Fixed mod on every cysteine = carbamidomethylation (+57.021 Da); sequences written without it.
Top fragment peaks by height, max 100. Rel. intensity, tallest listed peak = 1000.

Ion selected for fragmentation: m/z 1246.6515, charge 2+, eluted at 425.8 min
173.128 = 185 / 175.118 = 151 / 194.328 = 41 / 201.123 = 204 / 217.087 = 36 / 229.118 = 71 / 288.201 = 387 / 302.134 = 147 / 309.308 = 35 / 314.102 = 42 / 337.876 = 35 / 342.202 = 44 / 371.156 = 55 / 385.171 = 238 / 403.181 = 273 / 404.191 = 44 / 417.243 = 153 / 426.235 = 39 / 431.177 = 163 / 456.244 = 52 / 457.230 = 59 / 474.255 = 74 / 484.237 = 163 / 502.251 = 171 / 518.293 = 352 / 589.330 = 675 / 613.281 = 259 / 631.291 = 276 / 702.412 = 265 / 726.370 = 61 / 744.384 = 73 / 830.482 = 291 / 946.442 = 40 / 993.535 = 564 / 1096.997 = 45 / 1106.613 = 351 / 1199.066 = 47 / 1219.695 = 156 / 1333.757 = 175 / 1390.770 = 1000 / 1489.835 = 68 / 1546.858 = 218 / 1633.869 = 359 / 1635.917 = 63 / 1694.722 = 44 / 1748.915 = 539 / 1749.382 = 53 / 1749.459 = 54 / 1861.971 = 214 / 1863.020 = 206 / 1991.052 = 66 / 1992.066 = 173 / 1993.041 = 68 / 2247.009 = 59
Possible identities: {"SLSDVEIDSGVGNLLYQIATELR": 0.99}
PTMs: none
Chemical formula: C108H178N28O39
Mass error: +3.1 ppm
Matched intensity: 88%
Bond coverage: 20 of 22
Measured neutral mass: 2491.288 Da
Stretches of unproven order: S1-L2, S3-D4
Marked peaks:
| m/z | ion |
|---|---|
| 173.128 | a2 |
| 175.118 | y1 |
| 201.123 | b2 |
| 229.118 | internal-VE |
| 288.201 | y2 |
| 302.134 | internal-SDV |
| 342.202 | internal-VEI |
| 385.171 | b4-H2O |
| 403.181 | b4 |
| 417.243 | y3 |
| 431.177 | internal-SDVE |
| 457.230 | internal-DVEI |
| 474.255 | a5 |
| 484.237 | b5-H2O |
| 502.251 | b5 |
| 518.293 | y4 |
| 589.330 | y5 |
| 613.281 | b6-H2O |
| 631.291 | b6 |
| 702.412 | y6 |
| 726.370 | b7-H2O |
| 744.384 | b7 |
| 830.482 | y7 |
| 946.442 | b9 |
| 993.535 | y8 |
| 1106.613 | y9 |
| 1219.695 | y10 |
| 1333.757 | y11 |
| 1390.770 | y12 |
| 1489.835 | y13 |
| 1546.858 | y14 |
| 1633.869 | y15 |
| 1748.915 | y16 |
| 1861.971 | y17 |
| 1991.052 | y18 |

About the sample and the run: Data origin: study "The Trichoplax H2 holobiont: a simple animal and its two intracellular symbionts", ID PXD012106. The sample comes from Trichoplax sp. H2. Conditions of this sample: material: whole animals. Enzymatic digestion was performed using trypsin. Acquired on Q Exactive with HCD.